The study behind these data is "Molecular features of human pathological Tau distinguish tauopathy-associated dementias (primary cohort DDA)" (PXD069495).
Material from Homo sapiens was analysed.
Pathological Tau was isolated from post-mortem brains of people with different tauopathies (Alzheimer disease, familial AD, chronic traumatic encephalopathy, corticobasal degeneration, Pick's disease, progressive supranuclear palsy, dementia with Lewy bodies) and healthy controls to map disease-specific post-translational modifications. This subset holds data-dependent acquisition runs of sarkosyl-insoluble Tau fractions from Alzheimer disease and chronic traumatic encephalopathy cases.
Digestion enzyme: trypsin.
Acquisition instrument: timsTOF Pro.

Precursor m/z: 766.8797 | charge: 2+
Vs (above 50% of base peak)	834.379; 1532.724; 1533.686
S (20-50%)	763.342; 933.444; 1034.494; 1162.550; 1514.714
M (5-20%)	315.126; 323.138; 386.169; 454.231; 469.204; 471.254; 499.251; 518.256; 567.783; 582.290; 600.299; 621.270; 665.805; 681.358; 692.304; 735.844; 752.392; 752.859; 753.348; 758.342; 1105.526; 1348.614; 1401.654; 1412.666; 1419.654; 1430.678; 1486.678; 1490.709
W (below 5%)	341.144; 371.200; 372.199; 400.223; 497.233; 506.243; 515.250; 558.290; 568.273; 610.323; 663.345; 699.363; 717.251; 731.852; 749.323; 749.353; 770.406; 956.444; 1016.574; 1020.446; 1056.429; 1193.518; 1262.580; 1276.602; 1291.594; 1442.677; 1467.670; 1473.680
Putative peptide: LAGEGATVAAC(pam)DLDR (0.99)
Modified residues: propionamide on C11; Mass error: +9.6 ppm; Matched intensity: 46%; Cleavages seen: 11 of 14; Species: Homo sapiens; Precursor neutral mass: 1531.745 Da; Order not shown by the fragments: D12-R15
Peak annotations: 518.256: y4 | 692.304: y5 | 763.342: y6 | 834.379: y7 | 933.444: y8 | 1034.494: y9 | 1105.526: y10 | 1162.550: y11 | 1291.594: y12 | 1348.614: y13 | 1419.654: y14 | 499.251: b6 | 600.299: b7 | 699.363: b8 | 770.406: b9 | 665.805: y13-H2O++ | 1401.654: y14-H2O | 582.290: b7-H2O | 681.358: b8-H2O | 752.392: b9-H2O | 471.254: a6